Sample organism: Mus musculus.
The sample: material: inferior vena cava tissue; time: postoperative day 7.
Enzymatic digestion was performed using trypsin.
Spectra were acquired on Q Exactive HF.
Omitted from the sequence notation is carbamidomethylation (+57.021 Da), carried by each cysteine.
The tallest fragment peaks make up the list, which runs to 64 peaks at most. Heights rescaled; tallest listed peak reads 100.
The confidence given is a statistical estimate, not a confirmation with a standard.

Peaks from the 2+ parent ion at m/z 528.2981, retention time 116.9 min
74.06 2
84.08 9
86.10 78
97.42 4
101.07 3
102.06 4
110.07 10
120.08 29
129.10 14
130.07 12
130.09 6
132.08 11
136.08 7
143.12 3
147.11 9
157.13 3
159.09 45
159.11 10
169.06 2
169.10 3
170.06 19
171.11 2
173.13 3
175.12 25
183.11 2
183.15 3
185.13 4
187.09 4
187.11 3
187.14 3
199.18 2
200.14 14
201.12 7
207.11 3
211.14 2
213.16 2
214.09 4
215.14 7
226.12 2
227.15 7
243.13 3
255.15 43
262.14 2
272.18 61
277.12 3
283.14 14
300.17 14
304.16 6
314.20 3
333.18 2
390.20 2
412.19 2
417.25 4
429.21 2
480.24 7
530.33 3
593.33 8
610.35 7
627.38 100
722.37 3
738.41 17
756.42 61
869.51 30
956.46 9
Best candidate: WLEPLLER (99%)
PTMs: none; Elemental formula: C50H78N12O13; Calculated monoisotopic mass: 1054.5811 Da; Mass error: +0.5 ppm; Bonds covered: 7 of 7; Measured neutral mass: 1054.582 Da
Peak labels: y1 = 175.12 | y2 = 304.16 | y3 = 417.25 | y4 = 530.33 | y5 = 627.38 | y5++ = 314.20 | y6 = 756.42 | y7 = 869.51 | b2 = 300.17 | b3 = 429.21 | y5-NH3 = 610.35 | y6-H2O = 738.41 | a2 = 272.18 | internal-PL-CO = 183.15 | internal-PL = 211.14 | internal-LE-CO = 215.14 | internal-LE = 243.13 | L/I immonium = 86.10 | E immonium = 102.06 | W immonium = 159.09
Further peaks fit a co-eluting peptide: VSFELFADK, 2+, precursor 528.27. Ions: y1 = 147.11 | b2 = 187.11 | y2 = 262.14 | y3 = 333.18 | y4 = 480.24 | y5 = 593.33 | y6 = 722.37